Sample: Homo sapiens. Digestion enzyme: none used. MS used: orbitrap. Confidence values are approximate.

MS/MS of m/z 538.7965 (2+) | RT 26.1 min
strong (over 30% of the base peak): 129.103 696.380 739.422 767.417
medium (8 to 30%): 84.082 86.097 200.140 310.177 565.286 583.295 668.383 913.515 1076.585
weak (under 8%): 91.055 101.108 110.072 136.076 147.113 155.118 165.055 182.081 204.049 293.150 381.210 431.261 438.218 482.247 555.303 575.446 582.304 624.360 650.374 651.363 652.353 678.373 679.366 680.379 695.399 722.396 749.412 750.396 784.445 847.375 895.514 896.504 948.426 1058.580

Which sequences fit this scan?
RSHTTIAKY (0.99)

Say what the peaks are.
84.082 (immonium K-NH3); 86.097 (immonium L/I); 101.108 (immonium K); 110.072 (immonium H); 136.076 (immonium Y); 182.081 (y1); 200.140 (int. AK); 293.150 (y2-NH3); 310.177 (y2); 381.210 (y3); 482.247 (b4); 555.303 (a5); 565.286 (b5-H2O); 583.295 (b5); 668.383 (a6); 678.373 (b6-H2O); 679.366 (y6-NH3); 696.380 (b6); 739.422 (a7); 749.412 (b7-H2O); 750.396 (b7-NH3); 767.417 (b7); 895.514 (b8); 1076.585 (prec)